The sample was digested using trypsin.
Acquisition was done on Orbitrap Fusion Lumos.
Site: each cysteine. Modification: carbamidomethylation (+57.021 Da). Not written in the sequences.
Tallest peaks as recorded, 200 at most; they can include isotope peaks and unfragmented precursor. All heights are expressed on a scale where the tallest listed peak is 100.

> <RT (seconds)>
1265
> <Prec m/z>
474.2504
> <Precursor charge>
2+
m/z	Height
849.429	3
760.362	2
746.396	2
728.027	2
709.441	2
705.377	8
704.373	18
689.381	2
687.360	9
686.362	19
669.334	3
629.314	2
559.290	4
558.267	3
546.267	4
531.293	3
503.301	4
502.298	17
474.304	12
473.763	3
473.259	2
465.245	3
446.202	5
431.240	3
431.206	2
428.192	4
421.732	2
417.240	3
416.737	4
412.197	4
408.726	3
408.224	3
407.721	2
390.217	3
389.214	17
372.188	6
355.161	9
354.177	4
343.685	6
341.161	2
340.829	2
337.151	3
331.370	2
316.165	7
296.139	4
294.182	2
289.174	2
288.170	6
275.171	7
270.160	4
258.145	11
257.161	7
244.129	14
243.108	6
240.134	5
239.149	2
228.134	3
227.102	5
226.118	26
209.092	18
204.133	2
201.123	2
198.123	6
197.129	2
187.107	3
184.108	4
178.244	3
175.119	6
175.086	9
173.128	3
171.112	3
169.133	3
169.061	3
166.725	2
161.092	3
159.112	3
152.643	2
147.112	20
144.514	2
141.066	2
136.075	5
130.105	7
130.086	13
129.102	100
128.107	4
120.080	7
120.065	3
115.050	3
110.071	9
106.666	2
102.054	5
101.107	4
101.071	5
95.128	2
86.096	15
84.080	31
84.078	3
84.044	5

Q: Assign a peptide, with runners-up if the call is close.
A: DKW[Oxidation]LNQK
Chance of being right: 0.90

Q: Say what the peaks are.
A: y1 (147.112), y2 (275.171), y3 (389.214), y4 (502.298), y5 (704.373), y6^2+ (416.737), b2 (244.129), b3 (446.202), b4 (559.290), y1-H2O (129.102), y1-NH3 (130.086), y2-H2O (257.161), y2-NH3 (258.145), y3-NH3 (372.188), y6-NH3^2+ (408.224), b2-H2O (226.118), b2-NH3 (227.102), b3-H2O (428.192), a4 (531.293), p-H2O^2+ (465.245), internal W[Oxidation]LNQ (558.267), imm(Q-NH3) (84.044), imm(K-NH3) (84.080), imm(L/I) (86.096), imm(Q) (101.071), imm(K) (101.107), y1-H2O 13C (130.105), y3 13C (390.217), y6-NH3^2+ 13C (408.726), y6^2+ 13C (417.240), y4 13C (503.301), y5 13C (705.377)

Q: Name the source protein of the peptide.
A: Multifunctional fusion protein (secD, A0A2G8I9Q0), residues 650 to 656; the same sequence is also encoded elsewhere (other genes: 1).